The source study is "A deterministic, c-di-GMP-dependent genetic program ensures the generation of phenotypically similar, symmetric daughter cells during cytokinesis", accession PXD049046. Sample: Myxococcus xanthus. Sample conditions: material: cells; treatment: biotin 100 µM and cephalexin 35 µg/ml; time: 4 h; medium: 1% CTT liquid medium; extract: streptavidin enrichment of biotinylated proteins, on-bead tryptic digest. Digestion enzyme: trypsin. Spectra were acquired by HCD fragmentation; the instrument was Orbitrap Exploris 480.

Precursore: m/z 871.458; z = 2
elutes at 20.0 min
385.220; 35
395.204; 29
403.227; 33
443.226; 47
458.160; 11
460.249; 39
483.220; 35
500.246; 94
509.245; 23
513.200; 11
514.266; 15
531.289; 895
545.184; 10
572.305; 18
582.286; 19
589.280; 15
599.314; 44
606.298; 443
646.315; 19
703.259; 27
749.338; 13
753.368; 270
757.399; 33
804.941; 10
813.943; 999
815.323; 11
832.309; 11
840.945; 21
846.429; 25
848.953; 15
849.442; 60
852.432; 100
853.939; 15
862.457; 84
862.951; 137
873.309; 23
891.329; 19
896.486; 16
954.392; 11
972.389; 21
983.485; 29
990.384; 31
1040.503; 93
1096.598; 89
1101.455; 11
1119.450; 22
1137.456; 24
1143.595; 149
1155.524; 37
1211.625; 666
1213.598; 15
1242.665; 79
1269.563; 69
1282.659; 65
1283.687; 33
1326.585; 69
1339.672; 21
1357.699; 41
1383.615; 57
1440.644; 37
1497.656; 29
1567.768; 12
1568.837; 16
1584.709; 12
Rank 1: DLRDVPTVTVDAPSTR
P(correct): 0.99
Modifications: none
Intensity explained: 67%
Order not shown by the fragments: P6-V8, T9-V10, P13-R16
Fragment assignments: 460.249 is y4, 531.289 is y5 +A, 646.315 is y6 +D, 846.429 is y8 +TV, 1143.595 is y11 +PTV, 572.305 is y11²⁺, 1242.665 is y12 +V, 1357.699 is y13 +D, 757.399 is y14²⁺ +R, 813.943 is y15²⁺ +L, 385.220 is b3 +DLR, 500.246 is b4 +D, 599.314 is b5 +V, 896.486 is b8 +PTV, 1096.598 is b10 +TV, 1211.625 is b11 +D, 1282.659 is b12 +A, 443.226 is y4-NH3, 514.266 is y5-NH3, 1339.672 is y13-H2O, 804.941 is y15-H2O²⁺, 483.220 is b4-NH3, 582.286 is b5-NH3, 862.457 is prec-H2O²⁺, 862.951 is prec-NH3²⁺